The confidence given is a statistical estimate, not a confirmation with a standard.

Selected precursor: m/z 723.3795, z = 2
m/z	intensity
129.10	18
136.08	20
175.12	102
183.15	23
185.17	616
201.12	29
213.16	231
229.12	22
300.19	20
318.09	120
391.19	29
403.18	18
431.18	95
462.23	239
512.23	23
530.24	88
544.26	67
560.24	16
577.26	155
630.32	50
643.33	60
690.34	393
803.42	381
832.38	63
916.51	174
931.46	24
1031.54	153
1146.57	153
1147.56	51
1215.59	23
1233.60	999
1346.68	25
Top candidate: VISDDLILDASER
Estimated probability: 99%
Chemical formula: C61H104N16O24
Calculated mass: 1444.7409 Da
Error: +2.4 ppm
Matched intensity: 93%
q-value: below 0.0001
Order taken from the database: S11-E12
Peaks accounted for: y_1 175.12; a_2 185.17; int. IS 201.12; b_2 213.16; int. DL 229.12; b_3 300.19; int. SDD 318.09; y_3 391.19; int. ISDD 431.18; y_4 462.23; b_5-H2O 512.23; b_5 530.24; y_5-NH3 560.24; y_5 577.26; b_6 643.33; y_6 690.34; y_7 803.42; y_8 916.51; y_9 1031.54; y_10 1146.57; y_11-H2O 1215.59; y_11 1233.60; y_12 1346.68

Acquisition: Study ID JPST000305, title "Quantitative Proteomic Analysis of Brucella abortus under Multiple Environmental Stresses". organism=Brucella abortus. Experimental condition: strain: 104-M; material: cells. Proteins were subjected to digestion with trypsin. The spectra were recorded on Q Exactive.